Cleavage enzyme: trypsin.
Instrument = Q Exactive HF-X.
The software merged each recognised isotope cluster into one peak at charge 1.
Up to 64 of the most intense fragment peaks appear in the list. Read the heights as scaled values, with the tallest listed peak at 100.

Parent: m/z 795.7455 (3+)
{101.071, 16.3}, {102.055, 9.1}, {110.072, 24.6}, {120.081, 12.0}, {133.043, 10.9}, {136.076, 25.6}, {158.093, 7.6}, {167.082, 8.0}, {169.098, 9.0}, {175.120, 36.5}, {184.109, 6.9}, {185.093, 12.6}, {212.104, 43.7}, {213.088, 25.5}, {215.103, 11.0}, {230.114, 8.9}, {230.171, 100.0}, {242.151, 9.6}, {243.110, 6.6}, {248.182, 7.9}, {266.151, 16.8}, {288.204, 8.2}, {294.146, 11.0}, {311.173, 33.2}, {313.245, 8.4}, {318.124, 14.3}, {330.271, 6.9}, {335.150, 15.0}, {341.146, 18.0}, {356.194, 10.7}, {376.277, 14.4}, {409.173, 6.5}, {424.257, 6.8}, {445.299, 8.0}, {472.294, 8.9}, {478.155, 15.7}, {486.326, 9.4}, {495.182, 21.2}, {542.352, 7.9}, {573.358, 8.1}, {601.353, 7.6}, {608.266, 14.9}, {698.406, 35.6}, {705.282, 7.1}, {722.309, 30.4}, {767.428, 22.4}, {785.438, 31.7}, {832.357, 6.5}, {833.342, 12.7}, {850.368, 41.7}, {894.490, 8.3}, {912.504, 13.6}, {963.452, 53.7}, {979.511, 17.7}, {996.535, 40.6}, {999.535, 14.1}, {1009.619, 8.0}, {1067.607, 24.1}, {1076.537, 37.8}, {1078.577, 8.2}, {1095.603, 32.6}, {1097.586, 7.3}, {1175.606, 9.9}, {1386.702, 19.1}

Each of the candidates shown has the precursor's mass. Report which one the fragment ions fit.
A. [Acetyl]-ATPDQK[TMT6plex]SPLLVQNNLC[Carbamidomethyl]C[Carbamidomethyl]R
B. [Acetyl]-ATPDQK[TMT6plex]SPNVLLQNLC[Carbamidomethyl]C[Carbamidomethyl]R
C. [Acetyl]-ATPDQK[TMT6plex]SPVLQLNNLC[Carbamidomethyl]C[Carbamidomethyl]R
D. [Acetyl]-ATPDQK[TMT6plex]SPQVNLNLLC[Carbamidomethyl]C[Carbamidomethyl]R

B
Matched b and y ion counts: 9 for A, 13 for B, 9 for C and 8 for D.

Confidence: secure, 99%
Peak identities: 230.171 [intact tag]; 963.452 [y7]; 850.368 [y6]; 1076.537 [y8]; 175.120 [y1]; 698.406 [internal PDQK[TMT6plex]]; 311.173 [internal PNV]; 785.438 [internal PDQK[TMT6plex]S]; 722.309 [y5]; 495.182 [y3]; 1386.702 [y11]; 341.146 [internal PDQ]; 101.071 [imm Q]; 478.155 [y3-17]; 335.150 [y2]; 608.266 [y4]; 318.124 [y2-17]; 999.535 [b7]; 912.504 [b6]; 833.342 [y6-17]; 294.146 [b3-18]; 215.103 [b2]; 133.043 [imm C(cam)]; 356.194 [internal LQN]; 1175.606 [y9]; 894.490 [b6-18]; 1078.577 [b8-18]; 573.358 [internal QK[TMT6plex]S]; 542.352 [internal K[TMT6plex]SP]; 601.353 [internal DQK[TMT6plex]]; 158.093 [y1-17]; 705.282 [y5-17]; 424.257 [internal PNVL]; 409.173 [b4-18]